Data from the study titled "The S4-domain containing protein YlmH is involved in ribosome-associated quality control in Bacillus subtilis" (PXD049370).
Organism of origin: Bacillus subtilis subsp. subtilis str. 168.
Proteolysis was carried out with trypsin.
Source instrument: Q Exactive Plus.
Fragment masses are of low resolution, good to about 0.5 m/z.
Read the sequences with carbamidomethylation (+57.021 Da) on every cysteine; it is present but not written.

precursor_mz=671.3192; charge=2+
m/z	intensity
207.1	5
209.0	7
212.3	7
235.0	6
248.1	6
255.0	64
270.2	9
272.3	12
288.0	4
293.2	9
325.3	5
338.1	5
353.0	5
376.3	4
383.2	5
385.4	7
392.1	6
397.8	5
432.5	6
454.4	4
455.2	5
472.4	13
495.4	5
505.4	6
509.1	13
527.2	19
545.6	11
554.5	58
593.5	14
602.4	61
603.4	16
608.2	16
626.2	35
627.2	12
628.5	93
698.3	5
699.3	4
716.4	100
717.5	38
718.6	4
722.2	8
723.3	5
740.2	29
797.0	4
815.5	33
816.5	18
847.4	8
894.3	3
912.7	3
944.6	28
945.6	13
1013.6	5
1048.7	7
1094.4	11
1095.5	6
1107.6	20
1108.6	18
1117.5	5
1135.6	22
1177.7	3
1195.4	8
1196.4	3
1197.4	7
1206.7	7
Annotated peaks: a2 = 207.1, b2 = 235.0, y2 = 248.1, y3 = 376.3, y4 = 505.4, b4-H2O = 509.1, b4 = 527.2, y9++ = 554.5, y5 = 602.4, y5 M+1 = 603.4, b5-H2O = 608.2, b5 = 626.2, b5 M+1 = 627.2, y6-H2O = 698.3, y6 = 716.4, y6 M+1 = 717.5, b6-H2O = 722.2, b6 = 740.2, y7 = 815.5, y7 M+1 = 816.5, y8 = 944.6, y8 M+1 = 945.6, b9 = 1094.4, b9 M+1 = 1095.5, y9 = 1107.6, y9 M+1 = 1108.6, b10-H2O = 1177.7, b10 = 1195.4, b10 M+1 = 1196.4
Candidates:
1. SFYQ(deam)VNPEQTK (confidence 0.99)
Modifications: deamidation on Q4; Formula: C60H88N14O21; Monoisotopic mass: 1340.6248 Da; Explained intensity: 61%; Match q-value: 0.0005; Organism: Bacillus subtilis; Precursor neutral mass: 1340.624 Da